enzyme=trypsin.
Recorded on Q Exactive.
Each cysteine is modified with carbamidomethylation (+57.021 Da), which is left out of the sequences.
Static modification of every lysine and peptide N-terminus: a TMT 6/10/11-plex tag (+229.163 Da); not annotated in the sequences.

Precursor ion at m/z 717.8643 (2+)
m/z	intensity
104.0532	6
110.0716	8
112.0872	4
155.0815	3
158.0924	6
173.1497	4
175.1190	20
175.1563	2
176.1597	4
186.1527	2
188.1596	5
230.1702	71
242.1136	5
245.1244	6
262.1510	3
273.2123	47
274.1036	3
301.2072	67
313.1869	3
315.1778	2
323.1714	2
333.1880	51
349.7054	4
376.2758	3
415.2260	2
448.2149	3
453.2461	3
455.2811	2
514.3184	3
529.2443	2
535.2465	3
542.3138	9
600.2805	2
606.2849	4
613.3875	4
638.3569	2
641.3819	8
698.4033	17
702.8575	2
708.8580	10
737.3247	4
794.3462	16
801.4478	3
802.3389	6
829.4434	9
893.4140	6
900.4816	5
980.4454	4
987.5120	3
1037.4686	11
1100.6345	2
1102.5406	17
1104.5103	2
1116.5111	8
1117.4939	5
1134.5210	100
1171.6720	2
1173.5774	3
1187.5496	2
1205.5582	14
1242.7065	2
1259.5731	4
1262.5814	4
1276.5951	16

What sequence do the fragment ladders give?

The precursor, m/z 717.8643 with charge state 2+, has neutral mass 1433.714 Da.

y ladder, read from the C-terminal end, beginning with water plus a proton (19.018):
y1 175.1190: +156.1012 = R
y2 262.1510: +87.0320 = S
y3 333.1880: +71.0370 = A
y4 448.2149: +115.0269 = D
y5 535.2465: +87.0316 = S
y6 606.2849: +71.0384 = A
y7 737.3247: +131.0398 = M
y8 794.3462: +57.0215 = G
y9 893.4140: +99.0678 = V
y10 980.4454: +87.0314 = S
y11 1037.4686: +57.0232 = G
y12 1134.5210: +97.0524 = P
How far from the last y ion to MH+? 300.20 = A with the terminal +229.16

b ladder, read from the N-terminal end, beginning with a proton (1.007):
b1 301.2072: +300.1999 = A with the terminal +229.16
b3 455.2811: +154.0739 = possibly G + P (order not shown)
b4 542.3138: +87.0327 = S
b5 641.3819: +99.0681 = V
b6 698.4033: +57.0214 = G
b7 829.4434: +131.0401 = M
b8 900.4816: +71.0382 = A
b9 987.5120: +87.0304 = S
b10 1102.5406: +115.0286 = D
b11 1173.5774: +71.0368 = A
MH+ less water exceeds the last b ion by 243.13, corresponding to possibly R + S (order not shown)

The sequence assigned to this spectrum is APGSVGMASDASR, and its computed mass is 1433.714 Da.

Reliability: 0.99
Annotated peaks:
y1 175.1190
y2 262.1510
y3 333.1880
y4 448.2149
y5 535.2465
y6 606.2849
y7 737.3247
y8 794.3462
y9 893.4140
y10 980.4454
y11 1037.4686
y12 1134.5210
b1 301.2072
b3 455.2811
b4 542.3138
b5 641.3819
b6 698.4033
b7 829.4434
b8 900.4816
b9 987.5120
b10 1102.5406
b11 1173.5774
y1-NH3 158.0924
y2-NH3 245.1244
y3-H2O 315.1778
y12-H2O 1116.5111
y12-NH3 1117.4939
a1 273.2123
a4 514.3184
a5 613.3875
a7 801.4478
prec-H2O++ 708.8580
int(PG) 155.0815
int(PGS) 242.1136
int(ASD) 274.1036
int(PGSVGM) 529.2443
M immonium 104.0532
R-NH3 immonium 112.0872
intact tag 230.1702